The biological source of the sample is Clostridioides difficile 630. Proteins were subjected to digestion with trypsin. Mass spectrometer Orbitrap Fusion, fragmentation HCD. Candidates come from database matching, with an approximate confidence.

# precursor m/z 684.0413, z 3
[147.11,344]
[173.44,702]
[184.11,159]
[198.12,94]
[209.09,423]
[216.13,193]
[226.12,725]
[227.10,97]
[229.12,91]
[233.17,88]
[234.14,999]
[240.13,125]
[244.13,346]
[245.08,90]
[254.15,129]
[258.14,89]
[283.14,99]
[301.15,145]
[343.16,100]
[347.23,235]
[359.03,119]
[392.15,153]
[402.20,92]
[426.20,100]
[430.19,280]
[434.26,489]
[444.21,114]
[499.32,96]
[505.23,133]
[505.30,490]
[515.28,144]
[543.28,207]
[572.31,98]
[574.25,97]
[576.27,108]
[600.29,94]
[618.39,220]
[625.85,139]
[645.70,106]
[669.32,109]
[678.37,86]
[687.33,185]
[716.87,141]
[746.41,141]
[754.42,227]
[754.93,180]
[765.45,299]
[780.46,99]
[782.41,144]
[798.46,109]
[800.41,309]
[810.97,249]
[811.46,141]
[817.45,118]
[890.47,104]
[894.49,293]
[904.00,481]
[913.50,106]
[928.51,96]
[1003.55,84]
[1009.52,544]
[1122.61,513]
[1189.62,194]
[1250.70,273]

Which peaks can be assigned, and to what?
147.11 y1+ +K
234.14 y2+ +S
347.23 y3+ +I
434.26 y4+ +S
505.30 y5+ +A
618.39 y6+ +I
765.45 y7+ +F
894.49 y8+ +E
1009.52 y9+ +D
1122.61 y10+ +L
1250.70 y11+ +K
625.85 y11++
754.42 y14++ +GSI
810.97 y15++ +I
904.00 y17++ +GE
645.70 y18+++ +K
244.13 b2+ +DK
301.15 b3+ +G
430.19 b4+ +E
543.28 b5+ +I
600.29 b6+ +G
687.33 b7+ +S
800.41 b8+ +I
928.51 b9+ +K
716.87 b13++
226.12 b2-H2O+
227.10 b2-NH3+
283.14 b3-H2O+
669.32 b7-H2O+
782.41 b8-H2O+
216.13 a2+
402.20 a4+
515.28 a5+
678.37 precursor-NH3+++
229.12 int LD
240.13 int IGS-H2O
245.08 int DE
258.14 int IGS
392.15 int DEF
505.23 int LDEF

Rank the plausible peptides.
DKGEIGSIKLDEFIASISK
Estimated probability: 99%